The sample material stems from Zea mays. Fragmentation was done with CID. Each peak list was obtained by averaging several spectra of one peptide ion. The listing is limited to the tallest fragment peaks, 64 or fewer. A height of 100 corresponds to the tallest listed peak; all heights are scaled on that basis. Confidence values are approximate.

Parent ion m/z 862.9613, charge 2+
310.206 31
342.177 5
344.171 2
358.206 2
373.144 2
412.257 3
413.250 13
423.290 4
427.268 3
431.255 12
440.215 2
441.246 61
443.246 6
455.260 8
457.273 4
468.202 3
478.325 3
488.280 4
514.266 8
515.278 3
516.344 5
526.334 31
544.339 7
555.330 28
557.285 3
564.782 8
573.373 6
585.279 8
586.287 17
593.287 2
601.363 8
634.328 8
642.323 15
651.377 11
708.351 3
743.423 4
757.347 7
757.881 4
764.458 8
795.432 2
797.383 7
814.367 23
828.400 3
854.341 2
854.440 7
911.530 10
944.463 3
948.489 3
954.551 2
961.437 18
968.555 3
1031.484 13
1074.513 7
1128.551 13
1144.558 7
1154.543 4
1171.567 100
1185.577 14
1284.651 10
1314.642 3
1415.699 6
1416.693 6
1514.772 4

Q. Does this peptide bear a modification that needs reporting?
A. No modification to report.

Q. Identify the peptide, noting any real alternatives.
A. PLVMLPIFGDQGPNAR, high, 99%

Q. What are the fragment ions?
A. 514.266 [y5], 642.323 [y6], 757.347 [y7], 814.367 [y8], 961.437 [y9], 1074.513 [y10], 1171.567 [y11], 586.287 [y11²⁺], 1284.651 [y12], 1415.699 [y13], 708.351 [y13²⁺], 1514.772 [y14], 757.881 [y14²⁺], 310.206 [b3], 441.246 [b4], 651.377 [b6], 764.458 [b7], 911.530 [b8], 968.555 [b9], 440.215 [y4-NH3], 1154.543 [y11-NH3], 413.250 [a4], 854.440 [precursor-NH3²⁺], 342.177 [internal MLP], 358.206 [internal PIF], 455.260 [internal MLPI], 457.273 [internal LVML], 515.278 [y5 13C], 1416.693 [y13 13C]

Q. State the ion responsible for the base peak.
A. The ion y11 gives the peak at m/z 1171.567; it corresponds to the last 11 residues (PIFGDQGPNAR), charge 1+.

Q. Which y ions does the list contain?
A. y5, y6, y7, y8, y9, y10, y11, y12, y13 and y14.

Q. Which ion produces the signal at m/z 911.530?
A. You are looking at b8 at m/z 911.530, which corresponds to the first 8 residues (PLVMLPIF), charge 1+.